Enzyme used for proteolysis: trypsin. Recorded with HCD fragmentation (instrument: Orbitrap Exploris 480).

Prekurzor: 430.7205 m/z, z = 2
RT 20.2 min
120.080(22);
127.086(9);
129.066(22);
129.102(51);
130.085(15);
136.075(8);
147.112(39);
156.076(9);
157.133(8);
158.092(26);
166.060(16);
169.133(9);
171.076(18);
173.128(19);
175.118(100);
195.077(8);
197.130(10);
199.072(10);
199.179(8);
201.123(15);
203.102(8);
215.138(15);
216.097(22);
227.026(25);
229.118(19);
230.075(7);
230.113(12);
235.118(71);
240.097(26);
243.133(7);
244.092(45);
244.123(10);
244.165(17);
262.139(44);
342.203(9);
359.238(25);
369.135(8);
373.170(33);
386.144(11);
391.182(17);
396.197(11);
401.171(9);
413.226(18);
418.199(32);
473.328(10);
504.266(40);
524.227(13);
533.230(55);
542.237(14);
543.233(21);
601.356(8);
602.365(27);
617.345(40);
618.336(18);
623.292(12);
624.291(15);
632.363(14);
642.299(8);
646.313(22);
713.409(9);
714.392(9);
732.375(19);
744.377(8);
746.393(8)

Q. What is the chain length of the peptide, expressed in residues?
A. It contains 7 residues.

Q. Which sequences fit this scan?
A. (cam)-ADILEDK
Estimated confidence: probable

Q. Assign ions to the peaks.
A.
- 147.112: y1+
- 262.139: y2+
- 391.182: y3+
- 504.266: y4+
- 617.345: y5+
- 732.375: y6+
- 129.066: b1+
- 244.092: b2+
- 129.102: y1-H2O+
- 130.085: y1-NH3+
- 373.170: y3-H2O+
- 244.123: y4-NH3++
- 216.097: a2+
- 342.203: internal DIL

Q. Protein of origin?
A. Heterogeneous nuclear ribonucleoprotein M (HNRNPM, P52272), residues 233 to 239.

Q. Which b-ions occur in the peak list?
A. b1 and b2.

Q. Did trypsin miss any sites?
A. Missed cleavages: none.

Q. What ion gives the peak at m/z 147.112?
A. It is y1+ at m/z 147.112: the last residue (K), charge 1+.